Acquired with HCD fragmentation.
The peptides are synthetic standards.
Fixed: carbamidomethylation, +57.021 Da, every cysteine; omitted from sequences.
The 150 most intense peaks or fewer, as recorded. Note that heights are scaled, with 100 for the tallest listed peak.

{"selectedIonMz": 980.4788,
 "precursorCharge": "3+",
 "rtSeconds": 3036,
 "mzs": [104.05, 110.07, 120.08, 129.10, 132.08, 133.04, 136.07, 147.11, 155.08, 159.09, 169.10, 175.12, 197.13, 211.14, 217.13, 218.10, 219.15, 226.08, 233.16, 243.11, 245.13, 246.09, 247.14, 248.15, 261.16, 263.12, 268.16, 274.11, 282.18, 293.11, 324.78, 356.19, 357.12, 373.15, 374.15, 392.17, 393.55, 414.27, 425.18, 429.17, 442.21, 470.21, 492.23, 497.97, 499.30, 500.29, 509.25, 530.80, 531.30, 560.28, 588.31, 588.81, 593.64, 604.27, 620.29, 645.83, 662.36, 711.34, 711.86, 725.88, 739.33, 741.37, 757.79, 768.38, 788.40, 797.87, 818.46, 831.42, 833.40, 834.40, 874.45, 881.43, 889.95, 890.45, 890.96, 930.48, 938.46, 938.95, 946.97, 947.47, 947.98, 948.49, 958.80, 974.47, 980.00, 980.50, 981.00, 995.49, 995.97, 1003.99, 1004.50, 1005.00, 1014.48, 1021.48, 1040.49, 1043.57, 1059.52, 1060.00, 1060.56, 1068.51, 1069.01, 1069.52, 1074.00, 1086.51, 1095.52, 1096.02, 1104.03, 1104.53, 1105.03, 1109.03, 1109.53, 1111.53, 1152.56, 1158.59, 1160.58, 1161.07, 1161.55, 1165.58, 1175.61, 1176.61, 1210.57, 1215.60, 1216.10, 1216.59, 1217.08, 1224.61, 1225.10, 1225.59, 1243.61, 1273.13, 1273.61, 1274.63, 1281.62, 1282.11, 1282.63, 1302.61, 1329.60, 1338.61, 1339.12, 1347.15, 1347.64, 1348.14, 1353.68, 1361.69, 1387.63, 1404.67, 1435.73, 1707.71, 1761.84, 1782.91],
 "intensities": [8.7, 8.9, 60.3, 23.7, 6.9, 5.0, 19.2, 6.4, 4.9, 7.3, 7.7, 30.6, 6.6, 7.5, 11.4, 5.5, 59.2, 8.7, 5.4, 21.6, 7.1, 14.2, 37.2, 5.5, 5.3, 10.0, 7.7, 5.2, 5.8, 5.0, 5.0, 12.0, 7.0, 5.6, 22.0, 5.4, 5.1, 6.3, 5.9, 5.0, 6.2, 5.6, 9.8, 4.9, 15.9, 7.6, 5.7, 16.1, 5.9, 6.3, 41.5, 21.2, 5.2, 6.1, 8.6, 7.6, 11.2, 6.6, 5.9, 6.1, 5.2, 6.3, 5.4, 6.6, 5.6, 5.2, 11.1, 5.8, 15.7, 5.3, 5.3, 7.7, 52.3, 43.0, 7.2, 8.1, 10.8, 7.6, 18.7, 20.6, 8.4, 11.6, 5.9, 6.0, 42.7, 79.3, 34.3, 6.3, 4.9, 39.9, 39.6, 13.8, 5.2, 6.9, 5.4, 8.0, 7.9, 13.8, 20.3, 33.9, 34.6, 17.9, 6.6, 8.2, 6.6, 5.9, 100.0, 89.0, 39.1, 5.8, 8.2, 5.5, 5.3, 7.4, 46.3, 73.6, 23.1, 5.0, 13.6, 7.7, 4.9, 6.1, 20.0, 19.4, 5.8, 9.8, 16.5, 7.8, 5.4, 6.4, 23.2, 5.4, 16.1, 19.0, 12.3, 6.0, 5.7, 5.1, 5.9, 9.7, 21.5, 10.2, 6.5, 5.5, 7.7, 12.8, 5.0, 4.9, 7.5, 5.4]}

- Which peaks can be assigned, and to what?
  {"104.05": "imm M", "120.08": "imm F", "136.07": "imm Y", "175.12": "y1", "217.13": "int. PF-CO", "218.10": "int. MN-CO", "219.15": "a2", "243.11": "int. NQ", "245.13": "int. PF", "246.09": "int. MN", "247.14": "b2", "248.15": "b2 13C", "356.19": "int. NQL", "374.15": "int. MNQ", "429.17": "int. AENN", "492.23": "b4", "499.30": "y4", "530.80": "y8++", "531.30": "y8++ 13C", "588.31": "y9++", "588.81": "y9++ 13C", "620.29": "b5", "645.83": "y10++", "662.36": "y5", "711.34": "y11++", "818.46": "y6", "881.43": "y14-NH3++", "889.95": "y14++", "890.45": "y14++ 13C", "890.96": "y14++ 13C2", "930.48": "y7-NH3", "938.46": "y15-NH3++", "938.95": "y15-NH3++ 13C", "946.97": "y15++", "947.47": "y15++ 13C", "974.47": "parent-H2O+++", "995.49": "y16-NH3++", "1003.99": "y16++", "1004.50": "y16++ 13C", "1005.00": "y16++ 13C2", "1043.57": "y8-NH3", "1059.52": "y17-H2O++", "1060.00": "y17-NH3++", "1068.51": "y17++", "1069.01": "y17++ 13C", "1069.52": "y17++ 13C2", "1095.52": "y18-NH3++", "1096.02": "y18-NH3++ 13C", "1104.03": "y18++", "1104.53": "y18++ 13C", "1105.03": "y18++ 13C2", "1158.59": "y9-NH3", "1160.58": "y19++", "1161.55": "b10", "1175.61": "y9", "1176.61": "y9 13C", "1215.60": "y20-H2O++", "1216.10": "y20-NH3++", "1216.59": "y20-NH3++ 13C", "1217.08": "y20-NH3++ 13C2", "1224.61": "y20++", "1273.13": "y21-NH3++", "1273.61": "y10-NH3", "1281.62": "y21++", "1282.11": "y21++ 13C", "1338.61": "y22-NH3++", "1339.12": "y22-NH3++ 13C", "1347.15": "y22++", "1347.64": "y22++ 13C", "1348.14": "y22++ 13C2", "1387.63": "b12-H2O", "1404.67": "y11-NH3", "1761.84": "y14-NH3"}

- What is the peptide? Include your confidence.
  FVMNQLAENNPFLMDDIERYPQVR (high, 99%)

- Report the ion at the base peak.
  That peak, m/z 1104.03, is y18++: the last 18 residues (AENNPFLMDDIERYPQVR), charge 2+.

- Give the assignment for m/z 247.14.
  Ion: b2. m/z: 247.14. Corresponds to the first 2 residues (FV), charge 1+.

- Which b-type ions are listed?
  b2, b4, b5 and b10.